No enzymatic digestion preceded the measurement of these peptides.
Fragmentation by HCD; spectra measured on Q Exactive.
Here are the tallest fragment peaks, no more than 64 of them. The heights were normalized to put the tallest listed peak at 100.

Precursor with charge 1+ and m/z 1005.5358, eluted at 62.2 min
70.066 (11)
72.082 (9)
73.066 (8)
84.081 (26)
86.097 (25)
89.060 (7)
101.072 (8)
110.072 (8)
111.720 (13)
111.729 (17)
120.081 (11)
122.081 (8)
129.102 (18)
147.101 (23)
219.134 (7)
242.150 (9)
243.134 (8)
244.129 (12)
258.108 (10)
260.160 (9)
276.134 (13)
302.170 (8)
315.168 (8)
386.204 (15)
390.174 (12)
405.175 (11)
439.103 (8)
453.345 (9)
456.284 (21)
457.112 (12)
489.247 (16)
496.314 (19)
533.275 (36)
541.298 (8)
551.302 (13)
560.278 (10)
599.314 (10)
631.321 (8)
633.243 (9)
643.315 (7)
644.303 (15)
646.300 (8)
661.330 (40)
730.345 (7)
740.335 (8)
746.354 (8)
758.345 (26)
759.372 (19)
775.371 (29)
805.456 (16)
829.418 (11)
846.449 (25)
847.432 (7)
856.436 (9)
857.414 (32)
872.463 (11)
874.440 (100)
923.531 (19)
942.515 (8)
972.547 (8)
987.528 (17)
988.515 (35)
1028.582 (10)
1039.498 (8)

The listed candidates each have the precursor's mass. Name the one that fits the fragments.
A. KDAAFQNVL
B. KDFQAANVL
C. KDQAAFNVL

Answer: A
Number of matched b and y ions: 7 for A, 4 for B and 4 for C.

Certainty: very high, 99%
Annotation: 874.44 = b8; 661.33 = b6; 533.28 = b5; 988.52 = precursor-17; 857.41 = b8-17; 775.37 = b7; 758.35 = b7-17; 84.08 = imm(K-17); 86.10 = imm(L/I); 846.45 = a8; 987.53 = precursor-18; 489.25 = int. FQNV; 644.30 = b6-17; 386.20 = b4; 276.13 = int. FQ; 390.17 = int. FQN; 244.13 = b2; 405.18 = int. DAAF; 120.08 = imm(F); 258.11 = int. DAA; 856.44 = b8-18; 72.08 = imm(V); 101.07 = imm(Q); 315.17 = b3; 643.32 = b6-18